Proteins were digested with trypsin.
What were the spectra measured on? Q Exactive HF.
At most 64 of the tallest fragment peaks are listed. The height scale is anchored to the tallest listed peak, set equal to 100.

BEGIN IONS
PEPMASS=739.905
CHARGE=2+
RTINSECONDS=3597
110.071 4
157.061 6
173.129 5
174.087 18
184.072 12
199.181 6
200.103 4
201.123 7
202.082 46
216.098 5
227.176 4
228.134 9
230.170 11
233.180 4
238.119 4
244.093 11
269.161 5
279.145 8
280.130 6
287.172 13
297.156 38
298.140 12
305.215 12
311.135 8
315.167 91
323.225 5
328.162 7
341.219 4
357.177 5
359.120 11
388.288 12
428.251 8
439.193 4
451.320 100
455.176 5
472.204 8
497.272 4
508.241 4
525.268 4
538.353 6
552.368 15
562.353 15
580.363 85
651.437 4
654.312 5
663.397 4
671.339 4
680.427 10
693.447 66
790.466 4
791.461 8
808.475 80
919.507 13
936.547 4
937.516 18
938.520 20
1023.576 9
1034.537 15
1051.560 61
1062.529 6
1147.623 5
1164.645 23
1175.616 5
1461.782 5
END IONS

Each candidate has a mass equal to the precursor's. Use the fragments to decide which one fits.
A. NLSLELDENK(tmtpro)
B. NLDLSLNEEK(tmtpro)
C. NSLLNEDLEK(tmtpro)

The answer is NSLLNEDLEK(tmtpro), option C. Number of matched b and y ions: 6 for A, 5 for B and 11 for C.

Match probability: 99%
Peak identities: 451.320 is y1+ | 315.167 is b3+ | 580.363 is y2+ | 808.475 is y4+ | 693.447 is y3+ | 1051.560 is y6+ | 202.082 is b2+ | 297.156 is b3-H2O+ | 1164.645 is y7+ | 938.520 is y5+ iso1 | 174.087 is a2+ | 937.516 is y5+ | 1034.537 is y6-NH3+ | 562.353 is y2-H2O+ | 287.172 is a3+ | 919.507 is y5-H2O+ | 305.215 is tag ion | 184.072 is b2-H2O+ | 298.140 is b3-NH3+ | 244.093 is NE internal | 359.120 is NED internal | 228.134 is LN internal | 472.204 is LNED internal | 428.251 is b4+ | 201.123 is SL internal | 199.181 is LL-CO internal | 1147.623 is y7-NH3+ | 173.129 is SL-CO internal | 357.177 is LNE internal | 654.312 is b6-NH3+ | 216.098 is NE-CO internal | 525.268 is b5-NH3+ | 341.219 is LLN internal | 790.466 is y4-H2O+ | 227.176 is LL internal | 671.339 is b6+